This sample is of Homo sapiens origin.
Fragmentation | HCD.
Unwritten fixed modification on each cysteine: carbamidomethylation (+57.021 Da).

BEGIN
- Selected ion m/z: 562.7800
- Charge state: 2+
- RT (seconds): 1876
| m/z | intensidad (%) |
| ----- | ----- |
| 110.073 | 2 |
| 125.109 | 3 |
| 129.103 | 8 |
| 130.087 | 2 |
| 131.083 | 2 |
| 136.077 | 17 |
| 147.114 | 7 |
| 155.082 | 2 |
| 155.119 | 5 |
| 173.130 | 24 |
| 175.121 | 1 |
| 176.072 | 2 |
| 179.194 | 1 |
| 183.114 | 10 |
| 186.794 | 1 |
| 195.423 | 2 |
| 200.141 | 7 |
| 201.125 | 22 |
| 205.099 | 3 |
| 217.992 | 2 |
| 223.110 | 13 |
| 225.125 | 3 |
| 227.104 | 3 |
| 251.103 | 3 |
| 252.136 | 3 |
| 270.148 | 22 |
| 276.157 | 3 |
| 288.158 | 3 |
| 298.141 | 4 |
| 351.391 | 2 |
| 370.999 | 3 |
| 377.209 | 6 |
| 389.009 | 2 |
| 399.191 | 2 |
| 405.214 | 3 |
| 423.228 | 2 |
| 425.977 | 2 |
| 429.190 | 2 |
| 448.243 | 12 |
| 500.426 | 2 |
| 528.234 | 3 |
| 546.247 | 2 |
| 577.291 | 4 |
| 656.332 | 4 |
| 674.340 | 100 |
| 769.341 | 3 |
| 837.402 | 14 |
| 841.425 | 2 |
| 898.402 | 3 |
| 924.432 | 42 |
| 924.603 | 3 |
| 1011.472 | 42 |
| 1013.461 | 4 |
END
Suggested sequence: LSSYPEATEK - confident, 99%
Mass error: +5.1 ppm
Share of listed intensity explained: 83%
Organism: Homo sapiens
Neutral mass: 1123.545 Da
Fragment annotation: 129.103: y1-18, 130.087: y1-17, 136.077: Y immonium, 147.114: y1, 173.130: a2, 183.114: b2-18, 201.125: b2, 223.110: internal SY-28, 227.104: internal PE, 251.103: internal SY, 270.148: b3-18, 276.157: y2, 288.158: b3, 298.141: internal PEA, 377.209: y3, 399.191: internal PEAT, 448.243: y4, 528.234: internal PEATE, 577.291: y5, 656.332: y6-18, 674.340: y6, 837.402: y7, 924.432: y8, 1011.472: y9